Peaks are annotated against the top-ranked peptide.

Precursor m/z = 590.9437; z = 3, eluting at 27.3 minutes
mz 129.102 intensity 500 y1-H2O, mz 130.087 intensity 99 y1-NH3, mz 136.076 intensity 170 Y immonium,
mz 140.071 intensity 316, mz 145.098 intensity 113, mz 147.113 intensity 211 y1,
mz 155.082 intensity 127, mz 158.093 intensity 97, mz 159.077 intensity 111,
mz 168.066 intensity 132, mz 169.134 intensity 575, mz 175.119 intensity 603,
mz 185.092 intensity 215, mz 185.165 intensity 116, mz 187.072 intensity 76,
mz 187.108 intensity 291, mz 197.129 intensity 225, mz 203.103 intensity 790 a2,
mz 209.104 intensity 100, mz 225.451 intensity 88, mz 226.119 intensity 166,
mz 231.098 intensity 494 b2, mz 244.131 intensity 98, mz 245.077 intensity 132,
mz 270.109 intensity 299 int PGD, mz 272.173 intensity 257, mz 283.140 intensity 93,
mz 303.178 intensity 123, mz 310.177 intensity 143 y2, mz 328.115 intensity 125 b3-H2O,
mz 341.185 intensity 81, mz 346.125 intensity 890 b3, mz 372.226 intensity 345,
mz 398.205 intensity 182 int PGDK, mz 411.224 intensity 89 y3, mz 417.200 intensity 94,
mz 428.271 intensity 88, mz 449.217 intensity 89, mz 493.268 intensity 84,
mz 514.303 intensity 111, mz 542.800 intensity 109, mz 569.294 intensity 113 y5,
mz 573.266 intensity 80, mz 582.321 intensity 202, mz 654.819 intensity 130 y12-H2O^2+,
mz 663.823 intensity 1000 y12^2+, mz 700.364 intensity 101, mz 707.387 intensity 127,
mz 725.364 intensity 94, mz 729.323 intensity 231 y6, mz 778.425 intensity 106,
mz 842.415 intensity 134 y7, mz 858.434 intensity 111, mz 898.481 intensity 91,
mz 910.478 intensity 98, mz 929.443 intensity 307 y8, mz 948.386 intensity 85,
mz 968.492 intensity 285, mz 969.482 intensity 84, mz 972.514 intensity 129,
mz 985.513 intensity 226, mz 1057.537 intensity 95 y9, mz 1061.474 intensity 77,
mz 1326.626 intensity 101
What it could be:
1) TEDVPGDKSIC[Carbamidomethyl]GTTYK - 90%
Modified residues: carbamidomethylation on C11; Molecular formula: C74H119N19O29S; Calculated monoisotopic mass: 1769.8142 Da; Mass error: -2.8 ppm; Intensity explained: 46%; Precursor neutral mass: 1769.809 Da; Peptide ends: one end was not made by the enzyme; Order not shown by the fragments: T1-E2, P5-D7, G12-T13

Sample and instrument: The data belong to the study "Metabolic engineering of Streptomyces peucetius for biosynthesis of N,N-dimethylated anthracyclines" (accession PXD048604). Species: Streptomyces peucetius subsp. caesius. Proteins were subjected to digestion with trypsin. Instrument used: Q Exactive HF. Fragmentation used: HCD.